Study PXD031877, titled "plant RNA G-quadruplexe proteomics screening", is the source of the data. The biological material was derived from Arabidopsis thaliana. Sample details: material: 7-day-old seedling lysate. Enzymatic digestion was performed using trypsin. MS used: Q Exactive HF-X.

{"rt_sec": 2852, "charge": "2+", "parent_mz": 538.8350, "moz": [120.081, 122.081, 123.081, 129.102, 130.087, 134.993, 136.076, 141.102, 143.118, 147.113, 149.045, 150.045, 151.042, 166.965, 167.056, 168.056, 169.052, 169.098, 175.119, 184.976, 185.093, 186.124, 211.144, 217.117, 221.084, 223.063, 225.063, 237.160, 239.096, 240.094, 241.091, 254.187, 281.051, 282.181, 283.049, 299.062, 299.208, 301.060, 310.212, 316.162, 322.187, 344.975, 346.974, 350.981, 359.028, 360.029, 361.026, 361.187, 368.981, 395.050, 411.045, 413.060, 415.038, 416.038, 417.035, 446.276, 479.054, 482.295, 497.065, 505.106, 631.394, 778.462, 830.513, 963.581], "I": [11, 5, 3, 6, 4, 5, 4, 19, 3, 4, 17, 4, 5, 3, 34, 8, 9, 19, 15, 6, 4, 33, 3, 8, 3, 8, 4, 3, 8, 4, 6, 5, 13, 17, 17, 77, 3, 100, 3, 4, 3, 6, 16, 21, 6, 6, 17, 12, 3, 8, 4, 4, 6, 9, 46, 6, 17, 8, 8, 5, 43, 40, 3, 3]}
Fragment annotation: 175.12 y(1), 322.19 y(2), 631.39 y(5), 778.46 y(6), 963.58 y(7), 482.30 y(7)^2, 299.21 b(2), 446.28 b(3), 282.18 b(2)-NH3, 120.08 imm(F)
Peptide: IK[+57.0215]FPLVFR
Est. probability: 90%
Chemical formula: C54H85N13O10; Precursor error: +1.1 ppm; Matched intensity: 19%; Backbone bonds with an ion: 5 of 7; Precursor neutral mass: 1075.655 Da; Order not shown by the fragments: P4-V6